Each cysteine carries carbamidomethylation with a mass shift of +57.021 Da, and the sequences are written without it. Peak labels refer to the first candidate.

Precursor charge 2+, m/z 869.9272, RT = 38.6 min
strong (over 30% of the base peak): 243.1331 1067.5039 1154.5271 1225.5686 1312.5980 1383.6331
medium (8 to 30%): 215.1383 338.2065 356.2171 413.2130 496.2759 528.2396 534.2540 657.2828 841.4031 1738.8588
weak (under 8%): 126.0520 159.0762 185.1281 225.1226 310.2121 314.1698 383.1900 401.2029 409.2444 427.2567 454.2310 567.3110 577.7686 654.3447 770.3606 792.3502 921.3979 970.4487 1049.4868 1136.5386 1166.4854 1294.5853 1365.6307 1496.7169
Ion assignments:
ion	m/z
y(3) +HEK	413.2130
y(4) +D	528.2396
y(5) +E	657.2828
y(6) +L	770.3606
y(7) +A	841.4031
y(8) +E	970.4487
y(9) +P	1067.5039
y(9)(2+)	534.2540
y(10) +S	1154.5271
y(10)(2+)	577.7686
y(11) +A	1225.5686
y(12) +S	1312.5980
y(13) +A	1383.6331
y(14) +I	1496.7169
b(2) +EL	243.1331
b(3) +I	356.2171
b(4) +A	427.2567
y(9)-H2O	1049.4868
y(12)-H2O	1294.5853
y(13)-H2O	1365.6307
b(2)-H2O	225.1226
b(3)-H2O	338.2065
b(4)-H2O	409.2444
b(5)-H2O	496.2759
b(6)-H2O	567.3110
b(7)-H2O	654.3447
a(2)	215.1383
internal AS	159.0762
internal IA	185.1281
internal EAL	314.1698
Suggested sequence: ELIASASPEALEDHEK, 0.99
Mass error: -1.3 ppm
Bonds covered: 12 of 15
Protein: eIF-2-alpha kinase activator GCN1 (SMACR_07644, A0A8S8ZWV6)
Protein positions: 1979-1994
Species: Sordaria macrospora
Order taken from the database: E1-L2, H14-K16

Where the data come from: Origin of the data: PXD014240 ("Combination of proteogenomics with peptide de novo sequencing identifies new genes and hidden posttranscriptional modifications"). Taxon: Sordaria macrospora. Conditions of this sample: strain: R19027 (wild type); genotype: wild type; genome: PRJNA391581; material: mycelium; time: 7 days; medium: BMM liquid medium; method: trypsin digestion, pH 8. The proteins underwent trypsin digestion.